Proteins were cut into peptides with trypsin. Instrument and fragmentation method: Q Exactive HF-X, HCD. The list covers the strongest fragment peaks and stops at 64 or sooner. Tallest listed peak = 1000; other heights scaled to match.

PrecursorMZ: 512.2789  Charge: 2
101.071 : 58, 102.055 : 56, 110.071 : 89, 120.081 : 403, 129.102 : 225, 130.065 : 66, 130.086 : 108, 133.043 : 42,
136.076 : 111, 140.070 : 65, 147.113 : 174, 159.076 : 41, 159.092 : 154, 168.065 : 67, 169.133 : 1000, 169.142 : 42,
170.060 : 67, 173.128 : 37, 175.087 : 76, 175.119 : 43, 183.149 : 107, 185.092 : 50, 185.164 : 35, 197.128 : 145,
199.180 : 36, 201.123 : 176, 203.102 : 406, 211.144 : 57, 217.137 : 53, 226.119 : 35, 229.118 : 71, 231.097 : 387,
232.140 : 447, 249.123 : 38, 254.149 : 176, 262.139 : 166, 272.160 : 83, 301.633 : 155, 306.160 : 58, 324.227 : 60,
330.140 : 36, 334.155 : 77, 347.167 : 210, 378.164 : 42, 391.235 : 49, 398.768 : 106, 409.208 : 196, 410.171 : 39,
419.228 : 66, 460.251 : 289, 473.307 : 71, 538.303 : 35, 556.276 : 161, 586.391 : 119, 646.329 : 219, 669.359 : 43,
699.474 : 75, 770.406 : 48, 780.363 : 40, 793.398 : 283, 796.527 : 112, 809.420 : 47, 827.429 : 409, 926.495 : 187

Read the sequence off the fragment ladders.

Precursor m/z = 512.2789, charge = 2+, neutral mass = 1022.543 Da.

The y ions, taken from the C-terminus, build up from water plus a proton (19.018):
y1 147.113: +128.095 = K
y2 262.139: +115.026 = D
y3 409.208: +147.069 = F
y4 556.276: +147.068 = F
y5 669.359: +113.083 = L/I
y6 770.406: +101.047 = T
y7 827.429: +57.023 = G
y8 926.495: +99.066 = V
Subtracting the last y ion from MH+: 97.06 = P

b-ion ladder, read starting at the N-terminus, from a single proton (1.007):
b2 197.128: +196.121 = tentatively P + V, order unknown
b3 254.149: +57.021 = G

The peptide comes out as PVGTLFFDK, calculated mass 1022.544 Da. The masses do not tell L from I, so that choice is not read from the ladders.

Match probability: 99%
Annotated peaks:
y1 147.113
y2 262.139
y3 409.208
y4 556.276
y5 669.359
y6 770.406
y7 827.429
y8 926.495
b2 197.128
b3 254.149
y1-H2O 129.102
y1-NH3 130.086
y7-H2O 809.420
a2 169.133
internal GTL 272.160
internal FFD 410.171
internal GTLF 419.228
immonium F 120.081